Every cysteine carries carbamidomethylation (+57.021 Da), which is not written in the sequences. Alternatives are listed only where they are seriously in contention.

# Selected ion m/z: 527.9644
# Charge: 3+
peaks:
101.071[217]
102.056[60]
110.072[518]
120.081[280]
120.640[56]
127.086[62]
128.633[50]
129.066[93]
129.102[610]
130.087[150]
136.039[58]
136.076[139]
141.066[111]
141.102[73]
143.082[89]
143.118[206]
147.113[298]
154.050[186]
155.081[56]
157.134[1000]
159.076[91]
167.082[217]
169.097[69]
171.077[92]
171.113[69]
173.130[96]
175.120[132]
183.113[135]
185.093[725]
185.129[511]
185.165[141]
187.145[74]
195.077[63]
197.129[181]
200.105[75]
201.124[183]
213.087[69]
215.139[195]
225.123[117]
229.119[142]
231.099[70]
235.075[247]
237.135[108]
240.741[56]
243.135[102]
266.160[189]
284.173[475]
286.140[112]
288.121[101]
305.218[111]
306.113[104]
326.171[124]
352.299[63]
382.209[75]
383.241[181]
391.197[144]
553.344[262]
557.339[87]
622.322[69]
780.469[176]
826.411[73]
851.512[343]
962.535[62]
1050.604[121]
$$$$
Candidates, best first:
1. LAISM[Oxidation]AQAGGIGIVHK | high, 99%
Calculated mass: 1580.8708 Da
Explained intensity: 47%
Backbone bonds with an ion: 8 of 15
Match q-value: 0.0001
From protein: Inosine-5'-monophosphate dehydrogenase (guaB, Q0KA41)
Order not shown by the fragments: L1-A2, I3-M5, A6-Q7, G9-I11, G12-I13
Peaks accounted for: {"101.071": "imm Q", "110.072": "imm H", "129.102": "y1-H2O", "130.087": "y1-NH3", "147.113": "y1", "157.134": "a2", "185.129": "b2", "266.160": "y2-H2O", "284.173": "y2", "306.113": "int(SM[Oxidation]A)", "383.241": "y3", "553.344": "y5", "780.469": "y8", "851.512": "y9", "962.535": "y10-NH3", "1050.604": "y11"}

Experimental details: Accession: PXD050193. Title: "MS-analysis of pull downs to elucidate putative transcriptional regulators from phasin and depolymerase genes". Origin (species): Cupriavidus necator H16. Recorded for this sample: strain: Re2058/pCB113 (derived from H16); material: promoter pull-down eluate from crude protein extract; medium: mineral salts medium with canola oil and urea; treatment: promoter DNA pull-down. Protease: trypsin. Instrument for these spectra: Q Exactive HF. Where isotope peaks gave a fragment's charge, it was converted to its singly charged m/z.